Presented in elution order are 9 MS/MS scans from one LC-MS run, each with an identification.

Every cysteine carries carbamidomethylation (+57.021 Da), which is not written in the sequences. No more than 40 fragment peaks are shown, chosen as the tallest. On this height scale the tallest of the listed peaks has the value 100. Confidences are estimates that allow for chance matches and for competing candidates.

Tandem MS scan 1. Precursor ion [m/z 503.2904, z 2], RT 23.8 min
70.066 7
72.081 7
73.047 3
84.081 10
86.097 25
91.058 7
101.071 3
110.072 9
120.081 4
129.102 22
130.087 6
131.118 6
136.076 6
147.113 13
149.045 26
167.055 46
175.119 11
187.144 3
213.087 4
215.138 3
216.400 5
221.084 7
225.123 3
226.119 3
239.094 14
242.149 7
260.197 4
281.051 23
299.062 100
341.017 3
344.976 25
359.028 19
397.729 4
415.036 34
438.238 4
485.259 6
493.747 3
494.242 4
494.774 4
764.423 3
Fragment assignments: 147.11 y1 +K, 764.42 y6, 242.15 b2 +LQ, 129.10 y1-H2O, 130.09 y1-NH3, 438.24 y7-NH3 2+, 225.12 b2-NH3, 494.77 p-NH3 2+, 72.08 imm. V, 84.08 imm. K-NH3, 86.10 imm. L/I, 101.07 imm. Q, 120.08 imm. F
Best match: LQEFVNKK (90%)
PTMs: none | Formula: C46H76N12O13 | Calculated monoisotopic mass: 1004.5655 Da | Precursor mass error: +0.8 ppm | From protein: Delta-like protein 1 (Dll1, Q61483) | Protein positions: 29-36 | Protein's organism: Mus musculus

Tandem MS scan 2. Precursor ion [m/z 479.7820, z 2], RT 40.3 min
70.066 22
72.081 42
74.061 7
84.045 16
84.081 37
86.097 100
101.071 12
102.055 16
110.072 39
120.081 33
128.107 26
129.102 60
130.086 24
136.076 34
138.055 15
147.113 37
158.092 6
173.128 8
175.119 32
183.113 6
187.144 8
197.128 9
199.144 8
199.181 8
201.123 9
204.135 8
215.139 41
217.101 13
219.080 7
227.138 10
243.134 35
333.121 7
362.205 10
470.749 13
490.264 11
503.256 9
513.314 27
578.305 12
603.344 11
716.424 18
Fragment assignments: 147.11 y1 +K, 362.21 y3 +SQ, 490.26 y4 +Q, 603.34 y5 +I, 716.42 y6 +I, 243.13 b2 +LE, 129.10 y1-H2O, 130.09 y1-NH3, 215.14 a2, 84.05 imm. E-H2O, 84.08 imm. K-NH3, 86.10 imm. L/I, 101.07 imm. Q, 102.06 imm. E
Best match: LEIIQSQK (99%)
PTMs: none | Formula: C42H75N11O14 | Calculated monoisotopic mass: 957.5495 Da | Precursor mass error: -0.1 ppm | From protein: Tyrosine-protein phosphatase non-receptor type 6 (Ptpn6, P29351) | Protein positions: 523-530 | Protein's organism: Mus musculus

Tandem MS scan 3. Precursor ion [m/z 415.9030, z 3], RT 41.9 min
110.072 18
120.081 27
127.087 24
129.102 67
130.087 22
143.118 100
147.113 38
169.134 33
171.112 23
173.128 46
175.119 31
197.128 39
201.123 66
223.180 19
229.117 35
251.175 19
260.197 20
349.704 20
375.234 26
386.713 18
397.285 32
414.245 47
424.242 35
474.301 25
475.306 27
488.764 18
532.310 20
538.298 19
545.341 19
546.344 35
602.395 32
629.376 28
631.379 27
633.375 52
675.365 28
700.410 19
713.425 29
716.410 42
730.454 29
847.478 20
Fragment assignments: 175.12 y1 +R, 414.25 y4 +PAA, 629.38 y6 +SK, 700.41 y7 +A, 847.48 y8 +F, 424.24 y8 2+, 488.76 y9 2+ +E, 538.30 y10 2+ +V, 171.11 b2 +GI, 143.12 a2, 120.08 imm. F
Best match: GIVEFASKPAAR (99%)
PTMs: none | Formula: C56H92N16O16 | Calculated monoisotopic mass: 1244.6877 Da | Precursor mass error: -0.4 ppm | From protein: Splicing factor, proline- and glutamine-rich (Sfpq, Q8VIJ6) | Protein positions: 406-417 | Protein's organism: Mus musculus

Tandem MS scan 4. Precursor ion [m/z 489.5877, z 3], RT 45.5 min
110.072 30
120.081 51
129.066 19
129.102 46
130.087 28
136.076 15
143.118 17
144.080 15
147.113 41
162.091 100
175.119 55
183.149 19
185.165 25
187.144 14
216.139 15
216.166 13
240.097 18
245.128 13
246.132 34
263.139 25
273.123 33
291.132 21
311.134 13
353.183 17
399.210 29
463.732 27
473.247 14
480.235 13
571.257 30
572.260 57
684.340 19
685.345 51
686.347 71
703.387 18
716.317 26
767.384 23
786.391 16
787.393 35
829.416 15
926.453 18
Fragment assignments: 147.11 y1 +K, 716.32 y6, 829.42 y7 +L, 926.45 y8 +P, 463.73 y8 2+, 129.10 y1-H2O, 130.09 y1-NH3, 240.10 b2-H2O, 311.13 b3-H2O, 110.07 imm. H
Best match: EQAVIPLTDSEHK (90%)
PTMs: none | Formula: C63H103N17O23 | Calculated monoisotopic mass: 1465.7413 Da | Precursor mass error: -0.0 ppm

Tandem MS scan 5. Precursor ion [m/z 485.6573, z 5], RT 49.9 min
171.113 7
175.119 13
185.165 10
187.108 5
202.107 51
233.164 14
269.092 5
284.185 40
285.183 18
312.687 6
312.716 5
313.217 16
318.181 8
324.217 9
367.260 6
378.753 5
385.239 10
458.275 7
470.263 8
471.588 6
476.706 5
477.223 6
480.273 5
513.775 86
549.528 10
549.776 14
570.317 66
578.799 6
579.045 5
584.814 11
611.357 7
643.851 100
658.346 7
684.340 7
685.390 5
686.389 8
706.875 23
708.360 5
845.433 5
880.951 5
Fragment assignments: 175.12 y1 +R, 584.81 y9 2+, 658.35 y10 2+ +F, 706.88 y11 2+ +P, 471.59 y11 3+, 845.43 y13 2+ +NY, 880.95 y14 2+ +A, 185.17 a2
Best match: LVQSHVANYPFHERPPTYLR (90%)
PTMs: none | Formula: C112H166N32O29 | Calculated monoisotopic mass: 2423.2498 Da | Precursor mass error: +0.1 ppm | From protein: Lipase maturation factor 2 (Lmf2, Q8C3X8) | Protein positions: 538-557 | Protein's organism: Mus musculus

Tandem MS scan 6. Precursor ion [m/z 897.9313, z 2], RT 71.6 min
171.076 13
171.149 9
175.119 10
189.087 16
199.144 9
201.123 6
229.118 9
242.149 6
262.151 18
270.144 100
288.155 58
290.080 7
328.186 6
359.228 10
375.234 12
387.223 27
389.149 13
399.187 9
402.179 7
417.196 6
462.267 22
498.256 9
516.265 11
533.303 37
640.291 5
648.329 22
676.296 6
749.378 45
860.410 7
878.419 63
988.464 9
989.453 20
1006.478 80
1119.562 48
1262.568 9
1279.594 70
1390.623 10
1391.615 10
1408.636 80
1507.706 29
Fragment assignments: 175.12 y1 +R, 262.15 y2 +S, 375.23 y3 +L, 462.27 y4 +S, 533.30 y5 +A, 648.33 y6 +D, 749.38 y7 +T, 878.42 y8 +E, 1006.48 y9 +Q, 1119.56 y10 +L, 1279.59 y11 +C, 1408.64 y12 +E, 1507.71 y13 +V, 189.09 b2 +ST, 288.16 b3 +V, 387.22 b4 +V, 516.27 b5 +E, 676.30 b6 +C, 860.41 y8-H2O, 988.46 y9-H2O, 989.45 y9-NH3, 1390.62 y12-H2O, 1391.62 y12-NH3, 171.08 b2-H2O, 270.14 b3-H2O, 498.26 b5-H2O, 359.23 a4, 171.15 internal VV-CO, 199.14 internal VV, 201.12 internal TV, 229.12 internal VE, 242.15 internal LQ, 290.08 internal EC, 328.19 internal VVE, 389.15 internal VEC, 402.18 internal CLQ
Best match: STVVECLQETDASLSR (99%)
PTMs: only the fixed ones | Formula: C72H123N21O30S | Calculated monoisotopic mass: 1793.8465 Da | Precursor mass error: +0.8 ppm | From protein: AP-1 complex subunit gamma-like 2 (Ap1g2, O88512) | Protein positions: 349-364 | Protein's organism: Mus musculus

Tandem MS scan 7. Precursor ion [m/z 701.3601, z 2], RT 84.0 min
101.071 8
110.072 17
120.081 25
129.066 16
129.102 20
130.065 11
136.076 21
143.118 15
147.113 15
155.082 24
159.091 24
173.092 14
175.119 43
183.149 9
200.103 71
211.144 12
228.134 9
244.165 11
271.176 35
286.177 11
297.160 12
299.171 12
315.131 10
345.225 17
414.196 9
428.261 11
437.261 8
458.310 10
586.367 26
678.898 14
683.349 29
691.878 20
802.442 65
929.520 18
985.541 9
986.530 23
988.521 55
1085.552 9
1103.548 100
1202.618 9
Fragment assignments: 175.12 y1 +R, 345.23 y3 +GL, 458.31 y4 +L, 586.37 y5 +Q, 802.44 y7 +TD, 988.52 y8 +W, 1103.55 y9 +D, 1202.62 y10 +V, 129.07 b2 +AG, 200.10 b3 +A, 299.17 b4 +V, 414.20 b5 +D, 271.18 y2-NH3, 101.07 a2, 228.13 internal GAV, 159.09 imm. W
Best match: AGAVDWTDQLGLR (99%)
PTMs: none | Formula: C61H96N18O20 | Calculated monoisotopic mass: 1400.7048 Da | Precursor mass error: +0.6 ppm | From protein: 182 kDa tankyrase-1-binding protein (Tnks1bp1, P58871) | Protein positions: 1149-1161 | Protein's organism: Mus musculus

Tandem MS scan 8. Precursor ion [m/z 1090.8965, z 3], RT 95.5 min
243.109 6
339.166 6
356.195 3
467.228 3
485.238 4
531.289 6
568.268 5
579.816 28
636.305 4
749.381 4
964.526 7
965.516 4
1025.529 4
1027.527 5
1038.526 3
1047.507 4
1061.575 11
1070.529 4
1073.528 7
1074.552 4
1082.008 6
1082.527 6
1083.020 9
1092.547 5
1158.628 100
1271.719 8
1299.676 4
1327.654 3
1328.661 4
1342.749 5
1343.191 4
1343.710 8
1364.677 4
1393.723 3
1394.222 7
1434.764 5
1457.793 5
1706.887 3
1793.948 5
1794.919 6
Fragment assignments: 964.53 y8, 1061.58 y9 +P, 531.29 y9 2+, 1158.63 y10 +P, 579.82 y10 2+, 1271.72 y11 +L, 1342.75 y12 +A, 1706.89 y15 +SYN, 1793.95 y16 +S, 1299.68 y23 2+, 1343.19 y24 2+ +S, 1393.72 y25 2+ +T, 485.24 b4, 1364.68 b12, 339.17 b3-H2O, 467.23 b4-H2O, 568.27 b5-H2O, 1070.53 b10-H2O, 243.11 internal NQ, 356.20 internal LNQ, 1394.22 y25 2+ M+1
Best match: ELNQTSSSQLYLLSSYNALPPPHEALLER (90%)
PTMs: none | Formula: C145H228N38O48 | Calculated monoisotopic mass: 3269.6568 Da | Precursor mass error: +3.3 ppm | From protein: Threonine synthase-like 1 (Thnsl1, Q8BH55) | Protein positions: 683-711 | Protein's organism: Mus musculus

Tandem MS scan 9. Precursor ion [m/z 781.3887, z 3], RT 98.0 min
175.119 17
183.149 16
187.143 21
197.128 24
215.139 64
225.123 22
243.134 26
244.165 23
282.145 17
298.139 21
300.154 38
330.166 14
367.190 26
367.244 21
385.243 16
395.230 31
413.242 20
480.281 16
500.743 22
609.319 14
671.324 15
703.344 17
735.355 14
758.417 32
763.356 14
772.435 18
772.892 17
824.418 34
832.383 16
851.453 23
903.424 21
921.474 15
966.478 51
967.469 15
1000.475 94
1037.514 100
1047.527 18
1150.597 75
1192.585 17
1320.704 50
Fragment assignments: 244.17 y2 +PK, 703.34 y6, 832.38 y7 +E, 903.42 y8 +A, 1000.48 y9 +P, 500.74 y9 2+, 215.14 b2 +TL, 330.17 b3 +D, 197.13 b2-H2O, 187.14 a2, 298.14 internal PAE, 300.15 internal LAD
Best match: TLDLSNNQLTEIPAELADCPK (90%)
PTMs: only the fixed ones | Formula: C99H164N26O37S | Calculated monoisotopic mass: 2341.1471 Da | Precursor mass error: -1.2 ppm | From protein: Leucine-rich repeat-containing protein 47 (Lrrc47, Q505F5) | Protein positions: 208-228 | Protein's organism: Mus musculus

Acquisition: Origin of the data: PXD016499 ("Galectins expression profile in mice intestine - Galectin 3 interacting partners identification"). The origin of the sample is Mus musculus. The study asks whether glycolipid- and galectin-driven (GL-Lect) endocytosis operates in mouse intestinal enterocytes. Galectins in jejunum enterocyte lysates were enriched with lactose beads and identified by MS. His-tagged galectin-3 bound to jejunum (versus PBS alone) was pulled down with Ni-NTA to identify its binding partners. Jejunum enterocyte lysates (Triton X-100/NP40); lactose-agarose pull-down with on-bead trypsin/LysC digestion, or Gal3-His Ni-NTA pull-down, SDS-PAGE band, in-gel digestion, StageTip desalting; nanoLC-MS/MS on Q Exactive HF-X or Orbitrap Fusion. The sample: strain: C57BL/6; material: jejunum enterocytes. Digestion enzyme: trypsin. Method used for fragmentation: HCD.